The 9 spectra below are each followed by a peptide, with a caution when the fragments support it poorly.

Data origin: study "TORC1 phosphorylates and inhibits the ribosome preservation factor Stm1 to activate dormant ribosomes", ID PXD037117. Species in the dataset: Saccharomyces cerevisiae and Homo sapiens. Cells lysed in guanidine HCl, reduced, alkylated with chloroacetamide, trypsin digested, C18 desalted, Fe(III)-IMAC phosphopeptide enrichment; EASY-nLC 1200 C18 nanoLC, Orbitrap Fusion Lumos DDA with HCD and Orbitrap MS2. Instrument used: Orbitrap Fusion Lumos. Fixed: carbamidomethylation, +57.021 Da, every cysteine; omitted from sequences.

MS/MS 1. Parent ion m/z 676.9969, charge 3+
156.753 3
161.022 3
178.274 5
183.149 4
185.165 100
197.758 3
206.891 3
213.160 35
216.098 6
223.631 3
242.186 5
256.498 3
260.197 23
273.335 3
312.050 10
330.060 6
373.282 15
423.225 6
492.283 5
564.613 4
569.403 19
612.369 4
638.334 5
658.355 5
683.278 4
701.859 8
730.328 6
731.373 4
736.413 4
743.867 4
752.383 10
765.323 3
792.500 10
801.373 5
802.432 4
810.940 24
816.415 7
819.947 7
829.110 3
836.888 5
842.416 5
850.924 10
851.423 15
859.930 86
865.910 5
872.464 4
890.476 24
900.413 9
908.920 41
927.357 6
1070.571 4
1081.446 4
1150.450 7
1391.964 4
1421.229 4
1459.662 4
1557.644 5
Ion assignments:
185.165 → a2
213.160 → b2
216.098 → int TN
242.186 → y2-H2O
260.197 → y2
373.282 → y3
569.403 → y5
701.859 → y13-H3PO4(2+)
730.328 → b15-H3PO4(2+)
752.383 → y14-H3PO4(2+)
792.500 → y8-H3PO4
801.373 → y14(2+)
816.415 → y16-H3PO4(2+)
836.888 → y15(2+)
859.930 → y17-H3PO4(2+)
872.464 → y8-H2O
890.476 → y8
900.413 → y17-NH3(2+)
908.920 → y17(2+)
1459.662 → b15-H3PO4
1557.644 → b15
Rank 1: LVSGATNSNS(+79.97)KPGS(+79.97)PVILK
Confidence in the match: 0.50
Next best: LVSGATNS(+79.97)NSKPGS(+79.97)PVILK (prob. 0.45)
Same sequence; the site is what is uncertain.

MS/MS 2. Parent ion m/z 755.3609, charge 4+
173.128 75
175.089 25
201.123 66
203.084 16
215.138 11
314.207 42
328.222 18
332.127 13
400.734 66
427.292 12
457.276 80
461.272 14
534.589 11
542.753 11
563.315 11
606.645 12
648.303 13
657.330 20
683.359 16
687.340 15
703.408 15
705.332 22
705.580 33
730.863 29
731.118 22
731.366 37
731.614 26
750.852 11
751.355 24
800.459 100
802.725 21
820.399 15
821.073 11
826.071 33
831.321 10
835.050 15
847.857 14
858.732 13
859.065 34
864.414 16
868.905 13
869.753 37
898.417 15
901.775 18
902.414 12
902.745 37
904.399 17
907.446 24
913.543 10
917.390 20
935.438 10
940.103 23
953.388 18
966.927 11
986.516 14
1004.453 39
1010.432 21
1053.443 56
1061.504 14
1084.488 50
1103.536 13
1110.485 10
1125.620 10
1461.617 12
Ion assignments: none made
Rank 1: not identified

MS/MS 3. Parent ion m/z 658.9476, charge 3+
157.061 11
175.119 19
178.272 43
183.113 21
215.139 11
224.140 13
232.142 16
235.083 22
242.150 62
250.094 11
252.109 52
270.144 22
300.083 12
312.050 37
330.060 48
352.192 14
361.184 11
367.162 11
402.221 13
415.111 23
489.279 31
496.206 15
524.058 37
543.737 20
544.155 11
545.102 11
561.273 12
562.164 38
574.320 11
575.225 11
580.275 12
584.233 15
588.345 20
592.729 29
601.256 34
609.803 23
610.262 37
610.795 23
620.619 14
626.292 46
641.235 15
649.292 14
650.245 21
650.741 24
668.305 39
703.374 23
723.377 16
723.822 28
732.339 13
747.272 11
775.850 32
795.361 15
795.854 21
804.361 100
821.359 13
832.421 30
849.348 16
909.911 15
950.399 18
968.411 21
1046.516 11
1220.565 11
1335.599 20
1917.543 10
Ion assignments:
157.061 → b2-H3PO4
175.119 → y1
232.142 → y2
270.144 → b3-H3PO4
352.192 → y6(2+)
361.184 → y3
489.279 → y4
588.345 → y5
610.795 → y11(2+)
626.292 → precursor-H3PO4(3+)
668.305 → y12(2+)
703.374 → y6
723.822 → y13-NH3(2+)
732.339 → y13(2+)
775.850 → y14(2+)
795.361 → y15-H2O(2+)
795.854 → y15-NH3(2+)
804.361 → y15(2+)
832.421 → y7
1046.516 → y9
1220.565 → y11
1335.599 → y12
Rank 1: SS(+79.97)IGSQDSSDVEDVKEGR
Confidence in the match: 0.55
Next best: S(+79.97)SIGSQDSSDVEDVKEGR (prob. 0.40)
Same sequence; the site is what is uncertain.

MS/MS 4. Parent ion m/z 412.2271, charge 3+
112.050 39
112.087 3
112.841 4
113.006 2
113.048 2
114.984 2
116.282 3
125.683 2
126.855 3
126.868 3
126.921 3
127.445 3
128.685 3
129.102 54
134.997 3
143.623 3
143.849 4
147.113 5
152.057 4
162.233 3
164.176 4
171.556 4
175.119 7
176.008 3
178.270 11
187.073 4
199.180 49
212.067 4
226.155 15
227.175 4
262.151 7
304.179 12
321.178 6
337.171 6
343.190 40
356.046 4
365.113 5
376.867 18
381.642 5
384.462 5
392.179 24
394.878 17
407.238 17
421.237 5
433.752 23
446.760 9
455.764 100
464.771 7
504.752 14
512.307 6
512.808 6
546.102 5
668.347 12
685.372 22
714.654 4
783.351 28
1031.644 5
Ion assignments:
112.087 → immonium R-NH3
175.119 → y1
199.180 → a2
226.155 → int PK
227.175 → b2
262.151 → y2
343.190 → y6-H3PO4(2+)
392.179 → y6(2+)
407.238 → y7-H3PO4(2+)
455.764 → y8-H3PO4(2+)
504.752 → y8(2+)
512.307 → y9-H3PO4(2+)
512.808 → y9-H3PO4(2+)+i
685.372 → y6-H3PO4
783.351 → y6
Rank 1: ILPKPS(+79.97)RTSR
Confidence in the match: 0.55
Next best: ILPKPSRT(+79.97)SR (prob. 0.30); ILPKPSRTS(+79.97)R (prob. 0.10)
Same sequence; the site is what is uncertain.

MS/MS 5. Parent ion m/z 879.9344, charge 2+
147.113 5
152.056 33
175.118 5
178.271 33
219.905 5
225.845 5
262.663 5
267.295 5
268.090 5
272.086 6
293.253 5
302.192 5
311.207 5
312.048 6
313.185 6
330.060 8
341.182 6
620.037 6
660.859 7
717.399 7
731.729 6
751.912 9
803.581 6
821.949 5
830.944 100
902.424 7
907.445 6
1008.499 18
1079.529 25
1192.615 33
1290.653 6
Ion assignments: none made
Rank 1: none found

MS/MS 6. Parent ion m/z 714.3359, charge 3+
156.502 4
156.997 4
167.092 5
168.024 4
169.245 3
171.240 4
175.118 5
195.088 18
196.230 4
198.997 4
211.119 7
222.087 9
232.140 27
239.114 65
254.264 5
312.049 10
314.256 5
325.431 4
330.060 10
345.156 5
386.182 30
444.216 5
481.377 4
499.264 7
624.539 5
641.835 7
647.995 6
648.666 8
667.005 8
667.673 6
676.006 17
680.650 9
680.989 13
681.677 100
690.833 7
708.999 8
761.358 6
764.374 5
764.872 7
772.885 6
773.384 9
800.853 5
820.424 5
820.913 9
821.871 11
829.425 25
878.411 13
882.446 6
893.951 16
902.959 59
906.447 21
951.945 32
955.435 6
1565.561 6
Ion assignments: none made
Rank 1: unidentified

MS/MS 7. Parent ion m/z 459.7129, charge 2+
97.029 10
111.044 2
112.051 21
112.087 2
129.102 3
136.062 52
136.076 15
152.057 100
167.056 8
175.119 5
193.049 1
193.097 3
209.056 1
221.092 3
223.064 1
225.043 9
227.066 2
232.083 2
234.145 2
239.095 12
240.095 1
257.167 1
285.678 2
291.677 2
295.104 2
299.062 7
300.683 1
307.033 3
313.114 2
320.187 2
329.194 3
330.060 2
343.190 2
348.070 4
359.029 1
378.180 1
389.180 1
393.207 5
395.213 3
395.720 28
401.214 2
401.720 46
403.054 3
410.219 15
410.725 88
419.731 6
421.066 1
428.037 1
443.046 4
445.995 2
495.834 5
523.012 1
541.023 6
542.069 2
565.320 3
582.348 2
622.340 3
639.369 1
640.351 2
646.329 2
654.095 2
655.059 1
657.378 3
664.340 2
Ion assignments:
112.087 → immonium R-NH3
136.076 → immonium Y
175.119 → y1
193.097 → a2
221.092 → b2
257.167 → y4-H3PO4(2+)
300.683 → y5-H3PO4(2+)
329.194 → y6-H3PO4(2+)
378.180 → y6(2+)
410.725 → precursor-H3PO4(2+)
646.329 → b6-H3PO4
657.378 → y6-H3PO4
Rank 1: YGSS(+79.97)LRR
Confidence in the match: 0.85
Next best: YGS(+79.97)SLRR (prob. 0.10)
Same sequence; the site is what is uncertain.

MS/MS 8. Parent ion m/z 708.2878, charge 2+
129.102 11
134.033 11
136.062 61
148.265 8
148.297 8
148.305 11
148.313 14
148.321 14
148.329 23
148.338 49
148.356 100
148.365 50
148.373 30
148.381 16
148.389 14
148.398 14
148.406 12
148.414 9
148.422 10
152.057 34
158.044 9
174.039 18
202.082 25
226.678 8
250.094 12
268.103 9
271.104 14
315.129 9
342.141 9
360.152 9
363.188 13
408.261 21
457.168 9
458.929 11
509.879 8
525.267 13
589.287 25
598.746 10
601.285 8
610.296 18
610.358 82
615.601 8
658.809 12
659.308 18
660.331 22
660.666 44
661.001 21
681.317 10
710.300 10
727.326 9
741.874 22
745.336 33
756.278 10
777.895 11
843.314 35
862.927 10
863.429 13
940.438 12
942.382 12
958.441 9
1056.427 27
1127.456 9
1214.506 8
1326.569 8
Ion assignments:
129.102 → y1-H2O
202.082 → b2
271.104 → b3-H2O
342.141 → b4-H2O
360.152 → b4
363.188 → y3
457.168 → b5-NH3
589.287 → y5
598.746 → y11-H2O(2+)
745.336 → y7-H3PO4
756.278 → y6
843.314 → y7
942.382 → y8
958.441 → y9-H3PO4
1056.427 → y9
1127.456 → y10
1214.506 → y11
Rank 1: SNSANVSS(+79.97)PESEK
Confidence in the match: 0.90
Next best: SNSANVS(+79.97)SPESEK (prob. 0.05)
Same sequence; the site is what is uncertain.

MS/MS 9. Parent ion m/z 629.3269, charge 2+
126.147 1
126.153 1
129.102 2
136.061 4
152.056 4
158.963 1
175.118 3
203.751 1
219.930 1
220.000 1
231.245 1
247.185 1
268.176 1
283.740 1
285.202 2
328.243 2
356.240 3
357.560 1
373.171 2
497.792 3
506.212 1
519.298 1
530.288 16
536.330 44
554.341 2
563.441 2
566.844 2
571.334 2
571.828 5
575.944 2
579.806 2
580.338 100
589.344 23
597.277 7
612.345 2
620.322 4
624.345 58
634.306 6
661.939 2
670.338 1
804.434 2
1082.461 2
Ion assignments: none made
Rank 1: none found